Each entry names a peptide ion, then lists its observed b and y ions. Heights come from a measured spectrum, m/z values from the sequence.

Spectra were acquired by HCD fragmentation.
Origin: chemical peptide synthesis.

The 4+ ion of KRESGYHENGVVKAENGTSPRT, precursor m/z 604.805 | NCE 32
120.066: 140 <y1+>, 373.219: 267 <y3+>, 429.714: 999 <b7++>, 460.251: 279 <y4+>, 494.236: 732 <b8++>, 519.271: 277 <b14+++>
551.257: 369 <b9++>, 561.299: 190 <y5+>, 562.285: 459 <b15+++>, 565.952: 168 <y16+++>, 600.299: 839 <b16+++>, 618.321: 876 <y6+>
629.302: 593 <b11++>, 658.352: 215 <y13++>, 678.836: 843 <b12++>, 715.373: 464 <y14++>, 732.363: 596 <y7+>, 742.884: 174 <b13++>
779.895: 547 <y15++>, 861.406: 148 <y8+>, 932.443: 220 <y9+>

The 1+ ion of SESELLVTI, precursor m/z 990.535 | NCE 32
132.102: 21 <y1+>, 217.082: 999 <b2+>, 233.150: 234 <y2+>, 304.114: 370 <b3+>, 433.157: 839 <b4+>, 546.241: 955 <b5+>
659.325: 324 <b6+>, 758.393: 51 <b7+>

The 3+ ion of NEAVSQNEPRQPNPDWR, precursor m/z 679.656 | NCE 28
175.119: 14 <y1+>, 244.093: 466 <b2+>, 315.130: 383 <b3+>, 361.198: 313 <y2+>, 392.690: 4 <y6++>, 414.198: 74 <b4+>
501.230: 11 <b5+>, 534.770: 3 <y8++>, 573.278: 24 <y4+>, 583.297: 221 <y9++>, 629.289: 11 <b6+>, 647.818: 37 <y10++>
687.321: 8 <y5+>, 704.839: 109 <y11++>, 768.869: 98 <y12++>, 784.374: 27 <y6+>, 812.385: 999 <y13++>, 861.919: 564 <y14++>
872.374: 8 <b8+>, 897.438: 866 <y15++>, 912.432: 4 <y7+>, 961.959: 19 <y16++>

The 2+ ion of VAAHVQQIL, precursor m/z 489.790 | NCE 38
132.102: 605 <y1+>, 171.113: 241 <b2+>, 245.186: 212 <y2+>, 303.672: 136 <b6++>, 379.209: 999 <b4+>, 478.277: 687 <b5+>
606.336: 944 <b6+>, 734.394: 625 <b7+>

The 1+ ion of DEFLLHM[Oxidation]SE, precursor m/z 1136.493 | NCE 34
148.060: 11 <y1+>, 245.077: 370 <b2+>, 382.128: 155 <y3+>, 392.145: 999 <b3+>, 505.229: 669 <b4+>, 519.187: 626 <y4+>
618.313: 230 <b5+>, 632.271: 129 <y5+>, 745.355: 50 <y6+>, 755.372: 467 <b6+>, 892.423: 26 <y7+>, 902.408: 93 <b7+>
989.440: 23 <b8+>, 1021.466: 11 <y8+>

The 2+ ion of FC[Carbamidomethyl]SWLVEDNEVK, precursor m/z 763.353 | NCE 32
147.113: 201 <y1+>, 246.181: 141 <y2+>, 308.106: 735 <b2+>, 375.224: 50 <y3+>, 395.138: 330 <b3+>, 489.267: 378 <y4+>
581.218: 71 <b4+>, 604.294: 382 <y5+>, 733.336: 693 <y6+>, 832.405: 999 <y7+>, 945.489: 722 <y8+>, 1131.568: 358 <y9+>
1218.600: 741 <y10+>

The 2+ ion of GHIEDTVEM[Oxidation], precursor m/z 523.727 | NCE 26
166.053: 999 <y1+>, 195.088: 67 <b2+>, 219.111: 1 <b4++>, 295.096: 497 <y2+>, 308.172: 92 <b3+>, 327.148: 8 <b6++>
376.682: 18 <b7++>, 394.164: 43 <y3+>, 437.214: 80 <b4+>, 441.204: 28 <b8++>, 495.212: 19 <y4+>, 495.216: 19 <y8++>
552.241: 97 <b5+>, 610.239: 7 <y5+>, 653.289: 266 <b6+>, 739.281: 4 <y6+>, 752.357: 539 <b7+>, 852.366: 7 <y7+>
881.400: 554 <b8+>

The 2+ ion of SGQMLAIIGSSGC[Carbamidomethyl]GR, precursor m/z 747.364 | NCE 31
145.061: 160 <b2+>, 175.119: 164 <y1+>, 232.140: 66 <y2+>, 273.119: 999 <b3+>, 404.160: 474 <b4+>, 489.245: 76 <y10++>
517.244: 321 <b5+>, 536.225: 58 <y5+>, 588.281: 829 <b6+>, 623.257: 181 <y6+>, 680.278: 942 <y7+>, 701.365: 546 <b7+>
793.362: 727 <y8+>, 814.449: 68 <b8+>, 906.446: 482 <y9+>, 977.483: 716 <y10+>, 1090.567: 198 <y11+>, 1221.608: 71 <y12+>

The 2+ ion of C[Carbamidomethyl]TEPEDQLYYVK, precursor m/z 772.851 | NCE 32
147.113: 204 <y1+>, 246.181: 169 <y2+>, 262.086: 418 <b2+>, 391.128: 211 <b3+>, 409.245: 188 <y3+>, 572.308: 295 <y4+>
577.790: 213 <y9++>, 685.392: 112 <y5+>, 813.451: 108 <y6+>, 928.477: 148 <y7+>, 973.393: 27 <b8+>, 1057.520: 101 <y8+>
1154.573: 999 <y9+>, 1283.615: 165 <y10+>, 1384.663: 34 <y11+>